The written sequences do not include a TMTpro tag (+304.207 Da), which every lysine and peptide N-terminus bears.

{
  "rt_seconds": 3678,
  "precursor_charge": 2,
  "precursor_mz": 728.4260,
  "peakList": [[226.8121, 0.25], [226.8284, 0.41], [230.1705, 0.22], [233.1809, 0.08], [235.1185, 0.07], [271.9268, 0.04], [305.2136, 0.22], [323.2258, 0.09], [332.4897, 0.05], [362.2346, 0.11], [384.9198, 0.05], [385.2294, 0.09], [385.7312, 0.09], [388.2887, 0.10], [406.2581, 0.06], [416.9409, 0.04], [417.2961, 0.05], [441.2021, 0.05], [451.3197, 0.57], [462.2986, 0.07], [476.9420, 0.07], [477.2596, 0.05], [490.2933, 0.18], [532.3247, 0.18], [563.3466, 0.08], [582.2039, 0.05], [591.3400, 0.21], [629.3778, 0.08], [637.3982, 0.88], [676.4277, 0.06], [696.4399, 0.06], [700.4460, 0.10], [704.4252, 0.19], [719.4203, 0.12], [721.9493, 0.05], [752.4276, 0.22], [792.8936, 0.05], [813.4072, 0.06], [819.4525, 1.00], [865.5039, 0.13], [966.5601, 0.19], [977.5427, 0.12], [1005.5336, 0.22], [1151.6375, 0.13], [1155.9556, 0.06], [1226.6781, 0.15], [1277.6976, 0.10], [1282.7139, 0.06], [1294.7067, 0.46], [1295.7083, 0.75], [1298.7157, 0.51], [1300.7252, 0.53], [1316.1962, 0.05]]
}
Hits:
  GQTLDWK, probability 99%
Modified residues: only the fixed ones
Chemical formula: C54[13C]14H108N12[15N]4O18
Calculated monoisotopic mass: 1454.8379 Da
Error: -0.3 ppm
Bond coverage: 6 of 6
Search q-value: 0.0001
Protein: Glycoprotein endopeptidase (Bd3788, Q6MGY1)
Precursor neutral mass: 1454.837 Da
Order taken from the database: none
Labelled peaks: [(451.32, "y1 +K"), (637.40, "y2 +W"), (752.43, "y3 +D"), (865.50, "y4 +L"), (966.56, "y5 +T"), (362.23, "b1 +G"), (490.29, "b2 +Q"), (591.34, "b3 +T"), (704.43, "b4 +L"), (819.45, "b5 +D"), (1005.53, "b6 +W"), (462.30, "a2"), (563.35, "a3"), (676.43, "a4"), (977.54, "a6"), (719.42, "precursor-H2O++"), (305.21, "intact tag")]

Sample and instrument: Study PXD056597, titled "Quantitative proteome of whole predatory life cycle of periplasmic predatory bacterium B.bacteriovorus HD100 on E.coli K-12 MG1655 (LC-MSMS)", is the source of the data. Sample source (organism): Bdellovibrio bacteriovorus HD100. Recorded for this sample: strain: HD100 and K-12 MG1655; material: cell pellet; genotype: wild type; medium: Ca/HEPES buffer. Cleaved with trypsin. Instrument used: Orbitrap Fusion Lumos.